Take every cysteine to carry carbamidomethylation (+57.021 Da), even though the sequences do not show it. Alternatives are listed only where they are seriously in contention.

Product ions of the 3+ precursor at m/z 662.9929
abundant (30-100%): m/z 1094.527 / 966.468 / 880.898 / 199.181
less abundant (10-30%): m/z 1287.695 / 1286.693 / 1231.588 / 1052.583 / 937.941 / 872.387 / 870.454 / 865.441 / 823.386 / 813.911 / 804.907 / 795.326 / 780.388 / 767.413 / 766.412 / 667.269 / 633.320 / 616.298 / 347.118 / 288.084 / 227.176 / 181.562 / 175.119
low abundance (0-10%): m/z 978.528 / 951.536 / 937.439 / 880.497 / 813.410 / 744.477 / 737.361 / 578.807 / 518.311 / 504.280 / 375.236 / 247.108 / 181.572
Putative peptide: LIN(deam)GDLEHQWFEESLR - 0.99
Modifications: deamidation on N3
Formula: C89H131N23O29
Calculated monoisotopic mass: 1985.9483 Da
Explained intensity: 60%
Protein match: Transcriptional regulatory protein SIN3 (SIN3, P22579)
Protein positions: 1214-1229
Protein's organism: Saccharomyces cerevisiae
Stretches of unproven order: G4-D5, L6-E7, S14-L15
Assignments:
m/z 175.119: y1
m/z 199.181: a2
m/z 227.176: b2
m/z 288.084: int(N(deam)GD)
m/z 375.236: y3
m/z 504.280: y4
m/z 616.298: y9 2+
m/z 633.320: y5
m/z 737.361: y11 2+
m/z 780.388: y6
m/z 823.386: y13 2+
m/z 872.387: y14-NH3 2+
m/z 880.898: y14 2+
m/z 937.439: y15 2+
m/z 937.941: y15 2+ isotope
m/z 966.468: y7
m/z 1094.527: y8
m/z 1231.588: y9

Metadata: The sample is from Saccharomyces cerevisiae. Conditions of this sample: material: cells; medium: medium lacking leucine and uracil. The proteins underwent trypsin digestion. These are HCD spectra acquired on Orbitrap Eclipse.